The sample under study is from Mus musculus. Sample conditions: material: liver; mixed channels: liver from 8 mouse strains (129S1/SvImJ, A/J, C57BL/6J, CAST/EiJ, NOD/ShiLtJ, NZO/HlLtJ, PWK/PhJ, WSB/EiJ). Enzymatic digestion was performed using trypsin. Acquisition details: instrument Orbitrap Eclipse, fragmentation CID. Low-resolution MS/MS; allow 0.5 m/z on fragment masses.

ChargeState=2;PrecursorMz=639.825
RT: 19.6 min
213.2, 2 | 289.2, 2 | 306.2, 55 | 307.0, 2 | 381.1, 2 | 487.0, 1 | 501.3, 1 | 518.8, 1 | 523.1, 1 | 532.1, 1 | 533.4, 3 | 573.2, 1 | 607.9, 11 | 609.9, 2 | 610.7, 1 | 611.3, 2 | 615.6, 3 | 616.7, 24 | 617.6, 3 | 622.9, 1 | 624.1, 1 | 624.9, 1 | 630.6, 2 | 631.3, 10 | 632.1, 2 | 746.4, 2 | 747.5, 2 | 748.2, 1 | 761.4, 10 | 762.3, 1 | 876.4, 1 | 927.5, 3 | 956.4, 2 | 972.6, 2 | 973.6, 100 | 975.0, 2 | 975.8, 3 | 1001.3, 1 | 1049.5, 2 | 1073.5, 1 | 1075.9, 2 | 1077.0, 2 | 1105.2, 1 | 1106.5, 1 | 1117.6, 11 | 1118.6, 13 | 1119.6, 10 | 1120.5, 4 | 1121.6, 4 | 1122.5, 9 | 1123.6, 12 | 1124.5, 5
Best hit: [+304.2071]-S[+27.9949]INNPDMR [90%]
Mods: a TMTpro tag on the N-terminus and formylation on S1; Molecular formula: C46[13C]7H88N14[15N]2O18S; Matched intensity: 50%; Bond coverage: 3 of 7; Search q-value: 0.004; From protein: ATP-citrate synthase (Acly, Q91V92); Species: Mus musculus
Interpreted peaks: y2 (306.2) | y6 (746.4) | b2 (533.4) | b4 (761.4) | b6 (973.6) | b6-NH3 (956.4) | b4 iso1 (762.3)